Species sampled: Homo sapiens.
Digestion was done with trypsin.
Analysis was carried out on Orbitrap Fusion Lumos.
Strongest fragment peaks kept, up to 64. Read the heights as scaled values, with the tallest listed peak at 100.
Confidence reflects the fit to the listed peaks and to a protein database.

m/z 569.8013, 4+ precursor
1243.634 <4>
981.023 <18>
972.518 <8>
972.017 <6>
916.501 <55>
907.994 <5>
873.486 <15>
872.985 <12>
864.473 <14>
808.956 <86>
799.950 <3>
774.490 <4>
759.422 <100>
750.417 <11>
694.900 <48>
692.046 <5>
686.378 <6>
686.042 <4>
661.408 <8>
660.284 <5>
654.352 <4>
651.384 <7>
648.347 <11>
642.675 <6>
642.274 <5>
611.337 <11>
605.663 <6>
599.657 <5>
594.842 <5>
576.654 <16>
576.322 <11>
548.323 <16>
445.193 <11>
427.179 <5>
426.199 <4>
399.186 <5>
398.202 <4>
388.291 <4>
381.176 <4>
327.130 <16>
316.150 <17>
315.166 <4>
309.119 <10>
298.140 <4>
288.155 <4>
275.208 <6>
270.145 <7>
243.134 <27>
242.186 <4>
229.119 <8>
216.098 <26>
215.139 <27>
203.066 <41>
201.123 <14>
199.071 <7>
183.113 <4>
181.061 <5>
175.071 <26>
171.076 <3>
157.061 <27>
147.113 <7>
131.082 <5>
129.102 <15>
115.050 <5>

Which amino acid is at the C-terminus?
Lysine, written K.

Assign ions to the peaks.
y1-H2O = 129.102; y1 = 147.113; a2 = 175.071; int(SL-H2O) = 183.113; int(SL) = 201.123; b2 = 203.066; int(LE-CO) = 215.139; int(SQ) = 216.098; int(DL) = 229.119; int(LK) = 242.186; int(LE) = 243.134; y2 = 275.208; a3 = 288.155; b3-H2O = 298.140; int(SQV) = 315.166; b3 = 316.150; y3 = 388.291; b4-H2O = 427.179; b4 = 445.193; y4 = 548.323; y9++ = 594.842; y15+++ = 611.337; b6-H2O = 642.274; y10++ = 651.384; y16+++ = 654.352; b6 = 660.284; y5 = 661.408; y17+++ = 692.046; y11++ = 694.900; y12-H2O++ = 750.417; y12++ = 759.422; y6 = 774.490; y13-H2O++ = 799.950; y13++ = 808.956; y14-NH3++ = 864.473; y14++ = 872.985; y14++ iso1 = 873.486; y15-NH3++ = 907.994; y15++ = 916.501; y16-H2O++ = 972.017; y16-NH3++ = 972.518; y16++ = 981.023

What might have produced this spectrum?
SDLESQVESLREELIC(+57.02)LKK
P(correct): 0.99

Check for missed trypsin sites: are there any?
Missed after R11 and K18; count 2.